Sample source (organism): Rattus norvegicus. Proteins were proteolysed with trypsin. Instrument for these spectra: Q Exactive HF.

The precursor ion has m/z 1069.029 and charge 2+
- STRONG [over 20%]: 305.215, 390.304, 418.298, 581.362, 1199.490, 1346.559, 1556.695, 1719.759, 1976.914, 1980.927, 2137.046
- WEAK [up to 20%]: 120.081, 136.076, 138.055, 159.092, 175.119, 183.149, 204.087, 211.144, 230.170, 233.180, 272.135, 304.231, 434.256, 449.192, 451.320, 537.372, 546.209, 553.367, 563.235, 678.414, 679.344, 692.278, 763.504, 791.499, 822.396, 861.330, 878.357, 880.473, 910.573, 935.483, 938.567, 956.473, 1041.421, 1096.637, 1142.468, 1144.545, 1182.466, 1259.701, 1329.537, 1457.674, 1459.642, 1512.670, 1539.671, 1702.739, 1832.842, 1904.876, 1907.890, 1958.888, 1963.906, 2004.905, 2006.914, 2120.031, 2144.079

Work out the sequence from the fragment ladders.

A precursor at m/z 1069.029 with charge 2+ means a neutral mass of 2136.043 Da.

y series from the C-terminal end, starting value H2O + H+ (19.018):
y1 175.119: +156.101 = R
y3 449.192: +274.073 = possibly C(+57.02) + N
y4 563.235: +114.043 = N
y5 692.278: +129.043 = E
y6 878.357: +186.079 = W
y7 1041.421: +163.064 = Y
y8 1142.468: +101.047 = T
y9 1199.490: +57.022 = G
y10 1346.559: +147.069 = F
y11 1459.642: +113.083 = L/I
y12 1556.695: +97.053 = P
y13 1719.759: +163.064 = Y
End of the y ladder to MH+: 417.29 = L/I with the terminal +304.21

The b-ion series, read from the N-terminus, with a start of 1.007 (one proton):
b1 418.298: +417.291 = L/I with the terminal +304.21
b2 581.362: +163.064 = Y
b3 678.414: +97.052 = P
b4 791.499: +113.085 = L/I
b5 938.567: +147.068 = F
b7 1096.637: +158.070 = possibly A + S, or G + T
b8 1259.701: +163.064 = Y

Putting the steps together: [+304.2071]-LYPLFGTYWEN[274.073 Da]R. This is not a full sequence. Each L may be isoleucine.

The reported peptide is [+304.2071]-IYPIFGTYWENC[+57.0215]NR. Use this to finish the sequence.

C[+57.0215]N weighs 274.074, for the gap of 274.073.
The peptide's calculated mass is 2136.042 Da.

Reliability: 99%
Explained peaks: 175.119 -> y1, 449.192 -> y3, 563.235 -> y4, 692.278 -> y5, 878.357 -> y6, 1041.421 -> y7, 1142.468 -> y8, 1199.490 -> y9, 1346.559 -> y10, 1459.642 -> y11, 1556.695 -> y12, 1719.759 -> y13, 418.298 -> b1, 581.362 -> b2, 678.414 -> b3, 791.499 -> b4, 938.567 -> b5, 1096.637 -> b7, 1259.701 -> b8, 272.135 -> y2-NH3, 546.209 -> y4-NH3, 861.330 -> y6-NH3, 1182.466 -> y9-NH3, 1329.537 -> y10-NH3, 1539.671 -> y12-NH3, 1702.739 -> y13-NH3, 390.304 -> a1, 553.367 -> a2, 763.504 -> a4, 910.573 -> a5, 2137.046 -> prec, 183.149 -> int PI-CO, 211.144 -> int PI, 679.344 -> int PIFGTY, 120.081 -> immonium F, 136.076 -> immonium Y, 159.092 -> immonium W, 305.215 -> intact tag